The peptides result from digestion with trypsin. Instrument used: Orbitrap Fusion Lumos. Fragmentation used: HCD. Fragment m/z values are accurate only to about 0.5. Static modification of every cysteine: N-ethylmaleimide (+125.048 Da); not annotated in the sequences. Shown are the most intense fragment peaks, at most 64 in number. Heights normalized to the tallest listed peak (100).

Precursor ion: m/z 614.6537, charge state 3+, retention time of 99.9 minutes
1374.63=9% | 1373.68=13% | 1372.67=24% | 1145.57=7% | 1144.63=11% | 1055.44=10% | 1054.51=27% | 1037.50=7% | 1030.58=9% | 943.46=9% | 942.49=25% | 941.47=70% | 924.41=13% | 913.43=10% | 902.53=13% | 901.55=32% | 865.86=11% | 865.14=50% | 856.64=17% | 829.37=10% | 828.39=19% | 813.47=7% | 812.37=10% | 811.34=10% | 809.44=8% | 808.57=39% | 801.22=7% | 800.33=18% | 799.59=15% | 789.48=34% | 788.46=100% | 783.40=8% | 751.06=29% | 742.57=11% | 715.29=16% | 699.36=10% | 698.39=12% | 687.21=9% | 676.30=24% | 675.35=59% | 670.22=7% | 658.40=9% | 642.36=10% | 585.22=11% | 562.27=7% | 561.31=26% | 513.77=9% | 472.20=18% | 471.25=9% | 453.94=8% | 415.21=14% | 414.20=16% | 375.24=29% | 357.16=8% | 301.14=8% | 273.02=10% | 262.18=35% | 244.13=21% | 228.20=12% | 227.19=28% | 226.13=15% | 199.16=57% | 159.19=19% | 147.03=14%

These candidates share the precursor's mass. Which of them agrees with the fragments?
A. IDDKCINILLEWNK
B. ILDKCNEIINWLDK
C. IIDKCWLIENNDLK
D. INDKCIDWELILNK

B fits best. b and y ions with a match: 5 for A, 20 for B, 10 for C and 9 for D.

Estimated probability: 99%
Ions assigned: y1 (147.03), W immonium (159.19), a2 (199.16), b2 (227.19), y2-H2O (244.13), y2 (262.18), y3-H2O (357.16), y3 (375.24), b7^2 (471.25), y4 (561.31), y4 iso1 (562.27), y5-NH3 (658.40), y5 (675.35), y5 iso1 (676.30), y10^2 (687.21), b5 (698.39), y11^2 (751.06), y6 (788.46), y6 iso1 (789.48), y12-H2O^2 (799.59), y12^2 (808.57), b6 (812.37), y13^2 (865.14), y7 (901.55), y7 iso1 (902.53), b7-NH3 (924.41), b7 (941.47), b7 iso1 (942.49), y8 (1030.58), b8-NH3 (1037.50), b8 (1054.51), b8 iso1 (1055.44), y9 (1144.63), y9 iso1 (1145.57), y10 (1372.67), y10 iso1 (1373.68)